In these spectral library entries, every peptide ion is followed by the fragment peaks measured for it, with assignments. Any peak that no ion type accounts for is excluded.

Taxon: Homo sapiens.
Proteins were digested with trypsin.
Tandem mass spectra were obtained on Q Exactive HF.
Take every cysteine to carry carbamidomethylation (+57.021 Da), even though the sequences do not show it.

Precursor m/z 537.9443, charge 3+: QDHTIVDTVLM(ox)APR
  110.072 = 12 = immonium H
  173.129 = 10 = int(TV-CO)
  175.120 = 15 = y1
  183.114 = 8 = int(TV-H2O)
  187.108 = 8 = int(VD-CO)
  199.072 = 6 = int(DT-H2O)
  201.124 = 100 = int(TV)
  215.103 = 10 = int(VD)
  217.082 = 10 = int(DT)
  255.146 = 14 = y2-NH3
  272.172 = 12 = y2
  298.143 = 6 = b5^2
  302.169 = 14 = y5^2
  343.210 = 28 = y3
  381.153 = 8 = b3
  426.247 = 37 = y4-CH4SO
  431.234 = 7 = int(VLM(ox)A)
  446.713 = 7 = b8-H2O^2
  464.188 = 8 = b4-H2O
  465.173 = 9 = b4-NH3
  490.246 = 52 = y4
  577.274 = 16 = b5-H2O
  578.261 = 12 = b5-NH3
  595.286 = 23 = b5
  603.330 = 79 = y5
  638.401 = 11 = y6-CH4SO
  676.345 = 7 = b6-H2O
  677.324 = 8 = b6-NH3
  694.353 = 13 = b6
  702.399 = 14 = y6
  791.374 = 8 = b7-H2O
  792.357 = 10 = b7-NH3
  809.382 = 14 = b7
  854.474 = 8 = y8-CH4SO
  892.418 = 25 = b8-H2O
  910.427 = 16 = b8
  918.474 = 7 = y8
  991.490 = 8 = b9-H2O
Estimated confidence: 99%